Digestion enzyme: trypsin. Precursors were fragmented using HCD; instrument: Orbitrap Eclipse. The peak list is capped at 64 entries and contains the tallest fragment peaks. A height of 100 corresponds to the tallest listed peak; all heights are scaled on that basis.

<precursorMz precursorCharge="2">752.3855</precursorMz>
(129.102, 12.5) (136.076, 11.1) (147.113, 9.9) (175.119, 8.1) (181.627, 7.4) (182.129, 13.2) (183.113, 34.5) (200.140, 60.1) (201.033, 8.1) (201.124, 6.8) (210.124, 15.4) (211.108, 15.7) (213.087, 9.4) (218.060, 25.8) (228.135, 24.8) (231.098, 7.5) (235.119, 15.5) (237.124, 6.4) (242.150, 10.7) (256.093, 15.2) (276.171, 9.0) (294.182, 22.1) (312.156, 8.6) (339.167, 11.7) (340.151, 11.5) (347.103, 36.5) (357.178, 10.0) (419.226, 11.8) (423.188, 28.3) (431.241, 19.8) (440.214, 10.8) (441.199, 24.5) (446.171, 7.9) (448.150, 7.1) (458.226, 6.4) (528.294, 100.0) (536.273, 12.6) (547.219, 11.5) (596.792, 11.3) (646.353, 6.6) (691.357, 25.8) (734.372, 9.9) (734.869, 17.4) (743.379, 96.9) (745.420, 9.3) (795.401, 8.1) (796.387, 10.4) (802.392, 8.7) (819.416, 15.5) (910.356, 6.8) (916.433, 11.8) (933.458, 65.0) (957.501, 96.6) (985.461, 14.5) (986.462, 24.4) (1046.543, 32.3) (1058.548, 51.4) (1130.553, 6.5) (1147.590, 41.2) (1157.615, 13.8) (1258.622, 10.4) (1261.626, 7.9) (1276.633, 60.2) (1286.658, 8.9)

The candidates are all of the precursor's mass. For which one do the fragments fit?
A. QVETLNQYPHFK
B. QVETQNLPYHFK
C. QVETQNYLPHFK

A, that is, QVETLNQYPHFK. Number of matched b and y ions: 13 for A, 10 for B and 10 for C.

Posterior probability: 0.99
Fragment assignments: {"129.102": "y1-H2O", "136.076": "Imm-Y", "147.113": "y1", "200.140": "a2", "210.124": "b2-H2O", "211.108": "b2-NH3", "213.087": "internal ET-H2O", "228.135": "b2", "231.098": "internal ET", "235.119": "internal PH", "276.171": "y2-H2O", "294.182": "y2", "339.167": "b3-H2O", "340.151": "b3-NH3", "357.178": "b3", "431.241": "y3", "440.214": "b4-H2O", "441.199": "b4-NH3", "458.226": "b4", "528.294": "y4", "596.792": "b10-H2O++", "691.357": "y5", "743.379": "p-H2O++", "795.401": "b7-H2O", "796.387": "b7-NH3", "802.392": "y6-NH3", "819.416": "y6", "916.433": "y7-NH3", "933.458": "y7", "1046.543": "y8", "1147.590": "y9", "1258.622": "y10-H2O", "1276.633": "y10"}
Further peaks fit a co-eluting peptide: GC[+57.0215]EVTPDVNISGQK, charge 2, m/z 752.36; its peaks: b2 218.060, b3 347.103, y4 419.226, b4 446.171, b5 547.219, y6 646.353, y7 745.420, y9 957.501, y10 1058.548, y11 1157.615, y12 1286.658